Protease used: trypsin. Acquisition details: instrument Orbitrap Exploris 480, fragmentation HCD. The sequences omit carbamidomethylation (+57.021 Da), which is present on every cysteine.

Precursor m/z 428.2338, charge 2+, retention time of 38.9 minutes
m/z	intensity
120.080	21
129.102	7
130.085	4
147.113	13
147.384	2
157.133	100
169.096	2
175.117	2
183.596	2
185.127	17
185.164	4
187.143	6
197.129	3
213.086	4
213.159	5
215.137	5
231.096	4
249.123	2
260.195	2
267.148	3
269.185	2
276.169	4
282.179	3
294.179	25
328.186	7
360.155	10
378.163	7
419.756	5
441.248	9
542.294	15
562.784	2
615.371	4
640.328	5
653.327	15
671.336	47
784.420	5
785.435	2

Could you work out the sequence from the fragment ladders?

At charge 2+, a precursor m/z of 428.2338 gives a neutral mass of 854.453 Da.

Start at 19.018 (water plus a proton) and follow the y series from the C-terminus:
y1 147.113: +128.095 = K
y2 294.179: +147.066 = F
y3 441.248: +147.069 = F
y4 542.294: +101.046 = T
y5 671.336: +129.042 = E
y6 784.420: +113.084 = L/I
From: last y ion; to: whole peptide (MH+); difference: 71.04 = A

With a calculated mass of 854.454 Da, AIETFFK is the matched peptide. Note that the steps do not separate L from I.

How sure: almost certain, 99%
Fragment ions:
120.080 imm F
129.102 y1-H2O
130.085 y1-NH3
147.113 y1
157.133 a2
185.127 b2
213.086 internal ET-H2O
231.096 internal ET
249.123 internal TF
276.169 y2-H2O
294.179 y2
360.155 internal ETF-H2O
378.163 internal ETF
441.248 y3
542.294 y4
653.327 y5-H2O
671.336 y5
784.420 y6